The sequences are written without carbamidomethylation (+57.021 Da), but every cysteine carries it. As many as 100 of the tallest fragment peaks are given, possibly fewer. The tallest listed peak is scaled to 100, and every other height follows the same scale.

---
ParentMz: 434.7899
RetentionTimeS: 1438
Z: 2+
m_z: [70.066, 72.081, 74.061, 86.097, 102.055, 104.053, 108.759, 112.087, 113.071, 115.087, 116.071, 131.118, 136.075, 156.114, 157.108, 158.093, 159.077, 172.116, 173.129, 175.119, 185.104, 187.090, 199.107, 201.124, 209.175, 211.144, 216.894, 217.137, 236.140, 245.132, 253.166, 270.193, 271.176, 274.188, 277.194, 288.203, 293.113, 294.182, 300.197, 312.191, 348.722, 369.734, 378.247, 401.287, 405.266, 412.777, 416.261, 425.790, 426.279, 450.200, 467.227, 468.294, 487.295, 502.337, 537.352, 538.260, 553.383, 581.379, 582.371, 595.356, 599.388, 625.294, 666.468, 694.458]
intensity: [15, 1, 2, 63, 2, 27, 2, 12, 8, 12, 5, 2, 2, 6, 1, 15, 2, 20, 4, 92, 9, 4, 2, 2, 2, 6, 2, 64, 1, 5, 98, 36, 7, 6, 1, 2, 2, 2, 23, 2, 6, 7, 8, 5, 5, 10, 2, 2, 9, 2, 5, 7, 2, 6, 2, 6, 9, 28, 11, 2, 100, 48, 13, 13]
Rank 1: LRPTILR (50%) / IRPTLLR (50%)
The sequence fits with Ile and with Leu.
Measured neutral mass: 867.565 Da
Annotated peaks (top candidate):
70.066: imm. P
74.061: imm. T
86.097: imm. L/I
112.087: imm. R-17
157.108: y(1)-18
158.093: y(1)-17
175.119: y(1)
199.107: int. PT
253.166: b(2)-17
270.193: b(2)
271.176: y(2)-17
288.203: y(2)
294.182: int. PTI-18
300.197: y(5)^2+
312.191: int. PTI
369.734: y(6)-17^2+
378.247: y(6)^2+
401.287: y(3)
425.790: parent-18^2+
426.279: parent-17^2+
468.294: b(4)
502.337: y(4)
553.383: a(5)
581.379: b(5)
599.388: y(5)
666.468: a(6)
694.458: b(6)

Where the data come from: Derived from Frankia alni ACN14a. The digesting enzyme was trypsin. The spectra were recorded on Q Exactive.